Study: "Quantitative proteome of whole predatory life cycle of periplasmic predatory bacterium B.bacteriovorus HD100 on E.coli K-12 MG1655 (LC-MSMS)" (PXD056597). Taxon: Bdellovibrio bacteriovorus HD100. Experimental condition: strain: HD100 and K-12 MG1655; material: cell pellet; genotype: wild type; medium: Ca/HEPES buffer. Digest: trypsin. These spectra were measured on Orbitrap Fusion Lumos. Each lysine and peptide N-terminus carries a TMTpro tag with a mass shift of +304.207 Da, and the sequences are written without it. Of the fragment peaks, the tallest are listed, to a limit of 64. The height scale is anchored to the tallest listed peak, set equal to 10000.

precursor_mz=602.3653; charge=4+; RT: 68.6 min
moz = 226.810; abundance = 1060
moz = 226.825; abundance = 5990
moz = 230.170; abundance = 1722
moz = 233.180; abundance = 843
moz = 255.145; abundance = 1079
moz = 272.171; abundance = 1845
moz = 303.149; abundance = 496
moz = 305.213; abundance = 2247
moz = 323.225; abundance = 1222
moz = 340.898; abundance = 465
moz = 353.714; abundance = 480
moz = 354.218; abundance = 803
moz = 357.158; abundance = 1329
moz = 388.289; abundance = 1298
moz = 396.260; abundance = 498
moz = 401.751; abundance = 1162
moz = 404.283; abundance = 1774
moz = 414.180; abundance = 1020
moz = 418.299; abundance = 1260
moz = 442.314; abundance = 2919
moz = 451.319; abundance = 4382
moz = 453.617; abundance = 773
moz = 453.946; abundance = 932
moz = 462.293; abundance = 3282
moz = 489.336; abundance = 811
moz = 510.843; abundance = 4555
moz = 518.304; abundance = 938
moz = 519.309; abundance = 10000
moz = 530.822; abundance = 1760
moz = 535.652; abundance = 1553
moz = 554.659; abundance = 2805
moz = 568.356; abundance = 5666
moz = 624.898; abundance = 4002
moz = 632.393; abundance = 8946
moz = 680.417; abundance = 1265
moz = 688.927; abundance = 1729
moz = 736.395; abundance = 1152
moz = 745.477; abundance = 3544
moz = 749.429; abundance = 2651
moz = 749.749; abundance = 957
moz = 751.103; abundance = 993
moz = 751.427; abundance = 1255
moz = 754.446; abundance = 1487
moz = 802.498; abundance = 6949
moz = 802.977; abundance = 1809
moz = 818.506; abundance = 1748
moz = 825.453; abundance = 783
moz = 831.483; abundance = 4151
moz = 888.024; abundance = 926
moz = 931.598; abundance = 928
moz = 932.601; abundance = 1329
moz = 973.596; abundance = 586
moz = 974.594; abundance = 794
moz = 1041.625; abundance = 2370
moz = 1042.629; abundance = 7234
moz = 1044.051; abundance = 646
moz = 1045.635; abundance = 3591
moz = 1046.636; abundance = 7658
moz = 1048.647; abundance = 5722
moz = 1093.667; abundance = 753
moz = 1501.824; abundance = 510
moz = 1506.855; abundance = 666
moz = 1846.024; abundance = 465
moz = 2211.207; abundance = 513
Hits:
1. VDIIGPMQIDHKK: firm
PTMs: only the fixed ones | Error: +1.4 ppm | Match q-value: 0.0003 | Source protein: ABC transporter, periplasmic amino acid-binding protein (Bd2450, Q6MKE6) | Protein positions: 76-88 | Taxon: Bdellovibrio bacteriovorus | Precursor neutral mass: 2405.432 Da
Annotated peaks:
451.319 → y1
442.314 → y2(2+)
510.843 → y3(2+)
340.898 → y3(3+)
568.356 → y4(2+)
624.898 → y5(2+)
688.927 → y6(2+)
754.446 → y7(2+)
802.977 → y8(2+)
535.652 → y8(3+)
831.483 → y9(2+)
554.659 → y9(3+)
888.024 → y10(2+)
404.283 → b1
519.309 → b2
632.393 → b3
745.477 → b4
802.498 → b5
680.417 → y6-17(2+)
357.158 → int. PMQ
414.180 → int. GPMQ
305.213 → whole tag